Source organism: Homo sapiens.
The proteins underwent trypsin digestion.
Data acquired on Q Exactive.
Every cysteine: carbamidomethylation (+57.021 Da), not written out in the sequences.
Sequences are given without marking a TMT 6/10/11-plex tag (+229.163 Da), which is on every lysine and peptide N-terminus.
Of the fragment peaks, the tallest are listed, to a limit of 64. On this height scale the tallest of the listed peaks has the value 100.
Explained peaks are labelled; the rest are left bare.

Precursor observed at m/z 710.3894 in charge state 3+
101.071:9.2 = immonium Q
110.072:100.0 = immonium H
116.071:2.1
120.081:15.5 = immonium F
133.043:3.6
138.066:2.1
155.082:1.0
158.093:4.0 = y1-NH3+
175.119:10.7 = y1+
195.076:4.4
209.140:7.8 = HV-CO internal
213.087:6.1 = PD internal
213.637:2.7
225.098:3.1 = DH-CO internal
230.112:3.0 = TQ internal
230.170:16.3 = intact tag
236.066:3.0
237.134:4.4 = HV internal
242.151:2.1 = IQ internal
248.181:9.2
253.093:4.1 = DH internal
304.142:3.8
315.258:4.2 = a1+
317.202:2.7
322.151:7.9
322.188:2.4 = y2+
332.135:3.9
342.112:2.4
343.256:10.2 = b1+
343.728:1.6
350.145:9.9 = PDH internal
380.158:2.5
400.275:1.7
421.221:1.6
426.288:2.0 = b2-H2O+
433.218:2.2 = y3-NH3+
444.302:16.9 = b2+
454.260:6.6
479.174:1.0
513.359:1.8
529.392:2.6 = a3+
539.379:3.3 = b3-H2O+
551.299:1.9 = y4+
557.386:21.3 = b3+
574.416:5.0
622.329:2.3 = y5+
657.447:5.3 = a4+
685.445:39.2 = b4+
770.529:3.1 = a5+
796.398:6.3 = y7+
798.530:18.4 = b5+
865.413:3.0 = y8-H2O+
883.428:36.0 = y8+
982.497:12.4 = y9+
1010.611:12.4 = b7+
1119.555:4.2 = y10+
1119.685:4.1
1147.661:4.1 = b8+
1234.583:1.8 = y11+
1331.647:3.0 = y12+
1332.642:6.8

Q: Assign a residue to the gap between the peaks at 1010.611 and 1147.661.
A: They sit 137.050 apart, and that matches histidine (H) (residue mass 137.059).

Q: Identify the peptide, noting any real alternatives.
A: ITIQLPDHVSSSATQFR (99%)

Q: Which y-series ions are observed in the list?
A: y1, y2, y4, y5, y7, y8, y9, y10, y11 and y12.

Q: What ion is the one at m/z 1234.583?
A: The annotation at m/z 1234.583 is y11+, which stands for the last 11 residues (DHVSSSATQFR), charge 1+.

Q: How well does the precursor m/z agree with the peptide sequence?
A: The calculated value is m/z 710.3899, and the resulting error is -0.7 ppm.